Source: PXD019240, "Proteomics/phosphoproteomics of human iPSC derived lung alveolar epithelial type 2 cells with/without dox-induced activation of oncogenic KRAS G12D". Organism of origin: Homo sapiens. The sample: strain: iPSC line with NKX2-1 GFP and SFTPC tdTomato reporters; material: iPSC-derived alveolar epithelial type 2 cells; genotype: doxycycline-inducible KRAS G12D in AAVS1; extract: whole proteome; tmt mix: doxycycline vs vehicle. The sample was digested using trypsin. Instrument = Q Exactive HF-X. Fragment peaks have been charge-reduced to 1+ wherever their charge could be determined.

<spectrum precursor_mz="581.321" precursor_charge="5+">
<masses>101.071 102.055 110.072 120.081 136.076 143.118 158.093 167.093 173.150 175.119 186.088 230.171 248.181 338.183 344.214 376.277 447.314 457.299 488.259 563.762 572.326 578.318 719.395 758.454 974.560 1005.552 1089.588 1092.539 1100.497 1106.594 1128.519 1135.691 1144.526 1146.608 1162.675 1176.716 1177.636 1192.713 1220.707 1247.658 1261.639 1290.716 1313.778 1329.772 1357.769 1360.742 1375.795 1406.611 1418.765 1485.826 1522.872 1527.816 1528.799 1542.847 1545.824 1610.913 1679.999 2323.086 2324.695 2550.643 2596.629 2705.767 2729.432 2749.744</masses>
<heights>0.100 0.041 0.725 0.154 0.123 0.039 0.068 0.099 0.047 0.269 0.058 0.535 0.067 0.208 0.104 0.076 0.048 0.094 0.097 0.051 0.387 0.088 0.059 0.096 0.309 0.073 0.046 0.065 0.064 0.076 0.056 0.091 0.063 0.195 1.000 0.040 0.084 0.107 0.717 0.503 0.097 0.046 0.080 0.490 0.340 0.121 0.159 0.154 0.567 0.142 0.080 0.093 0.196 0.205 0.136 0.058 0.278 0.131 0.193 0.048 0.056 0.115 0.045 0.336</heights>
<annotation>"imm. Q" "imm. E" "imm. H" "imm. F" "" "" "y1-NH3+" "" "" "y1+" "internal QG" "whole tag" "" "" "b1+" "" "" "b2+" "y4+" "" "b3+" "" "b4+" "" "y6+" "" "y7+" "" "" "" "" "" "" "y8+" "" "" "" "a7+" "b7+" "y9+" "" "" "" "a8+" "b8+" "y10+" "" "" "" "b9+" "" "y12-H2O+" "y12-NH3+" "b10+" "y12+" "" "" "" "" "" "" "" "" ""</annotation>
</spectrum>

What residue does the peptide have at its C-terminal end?
Arginine, R.

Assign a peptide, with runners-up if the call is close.
(tmt)-NLDFSK(tmt)GHQGITGDK(tmt)EGQQR
Certainty: 99%
Could also be: none close

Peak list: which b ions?
b1, b2, b3, b4, b7, b8, b9 and b10.

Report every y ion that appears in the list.
y1, y4, y6, y7, y8, y9, y10 and y12.